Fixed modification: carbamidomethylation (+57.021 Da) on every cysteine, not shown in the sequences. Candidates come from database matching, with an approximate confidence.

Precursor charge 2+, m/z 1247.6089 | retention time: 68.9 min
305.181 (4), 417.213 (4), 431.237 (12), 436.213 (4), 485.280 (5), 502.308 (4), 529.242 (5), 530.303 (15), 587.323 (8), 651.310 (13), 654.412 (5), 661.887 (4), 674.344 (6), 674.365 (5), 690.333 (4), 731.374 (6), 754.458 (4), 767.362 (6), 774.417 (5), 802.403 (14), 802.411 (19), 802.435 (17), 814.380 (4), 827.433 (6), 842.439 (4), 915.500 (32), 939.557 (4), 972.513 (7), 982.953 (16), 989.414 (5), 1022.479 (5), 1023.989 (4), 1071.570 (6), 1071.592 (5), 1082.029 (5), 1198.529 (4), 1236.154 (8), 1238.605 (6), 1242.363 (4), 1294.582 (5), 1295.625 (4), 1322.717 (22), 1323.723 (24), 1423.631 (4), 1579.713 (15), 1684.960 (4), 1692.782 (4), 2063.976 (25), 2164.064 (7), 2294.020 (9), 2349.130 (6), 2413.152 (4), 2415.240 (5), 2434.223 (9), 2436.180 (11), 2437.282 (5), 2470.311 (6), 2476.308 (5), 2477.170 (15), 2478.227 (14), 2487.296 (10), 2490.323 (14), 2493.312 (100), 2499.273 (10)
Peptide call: SMIVVGSGAIGVEFADFYNTMGTK
Posterior probability: 99%
Modifications: none; Chemical formula: C111H172N26O35S2; Monoisotopic mass: 2493.1920 Da; Precursor error: +4.5 ppm; Explained intensity: 36%; Cleavages seen: 14 of 23; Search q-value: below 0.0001; Protein match: Dihydrolipoyl dehydrogenase (lpdA, A0A3M7TG06); Organism: Chryseobacterium nematophagum
Peak identities: 305.181 -> y3, 651.310 -> y6, 814.380 -> y7, 1294.582 -> y11, 1423.631 -> y12, 1579.713 -> y14, 1692.782 -> y15, 982.953 -> y19(2+), 2063.976 -> y20, 1082.029 -> y21(2+), 431.237 -> b4, 530.303 -> b5, 587.323 -> b6, 674.344 -> b7, 731.374 -> b8, 802.411 -> b9, 915.500 -> b10, 972.513 -> b11, 1071.592 -> b12, 1023.989 -> y20-NH3(2+), 502.308 -> a5, 774.417 -> a9, 1238.605 -> prec-H2O(2+)

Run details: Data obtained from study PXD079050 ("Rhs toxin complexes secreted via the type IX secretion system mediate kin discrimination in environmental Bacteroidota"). Species of origin: Chryseobacterium nematophagum. Digestion enzyme: trypsin. MS/MS acquired on timsTOF HT.